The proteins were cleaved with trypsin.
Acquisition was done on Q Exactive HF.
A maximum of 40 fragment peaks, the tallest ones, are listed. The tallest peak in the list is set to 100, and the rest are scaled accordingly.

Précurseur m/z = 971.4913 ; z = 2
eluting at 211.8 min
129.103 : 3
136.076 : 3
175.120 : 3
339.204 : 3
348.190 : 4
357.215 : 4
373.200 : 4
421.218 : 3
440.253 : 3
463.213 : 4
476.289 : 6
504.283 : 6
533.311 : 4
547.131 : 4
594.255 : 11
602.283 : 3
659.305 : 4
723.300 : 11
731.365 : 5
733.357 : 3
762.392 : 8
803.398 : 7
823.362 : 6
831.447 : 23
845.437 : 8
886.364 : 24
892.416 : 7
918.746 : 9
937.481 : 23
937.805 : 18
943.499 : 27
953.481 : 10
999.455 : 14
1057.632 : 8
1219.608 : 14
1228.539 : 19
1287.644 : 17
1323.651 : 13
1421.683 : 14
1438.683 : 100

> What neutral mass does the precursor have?
A neutral mass of 1940.968 Da follows from (m/z − 1.00728) × 2.

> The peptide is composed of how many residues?
Length: 16 residues.

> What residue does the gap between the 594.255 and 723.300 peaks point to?
The gap is 129.045, which matches glutamate (E), residue mass 129.043.

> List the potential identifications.
KLDFPLTQLYEMDNSK
Assignment confidence: 99%

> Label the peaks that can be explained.
348.190 → y3
463.213 → y4
594.255 → y5
723.300 → y6
886.364 → y7
999.455 → y8
1228.539 → y10
1438.683 → y12
357.215 → b3
504.283 → b4
129.103 → y1-H2O
1323.651 → y11-H2O
1421.683 → y12-NH3
339.204 → b3-H2O
731.365 → b12-H2O 2+
476.289 → a4
440.253 → int. PLTQ
136.076 → immonium Y

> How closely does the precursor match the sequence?
Calculated m/z: 971.4850; error: +6.5 ppm.

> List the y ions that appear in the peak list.
y3, y4, y5, y6, y7, y8, y10 and y12.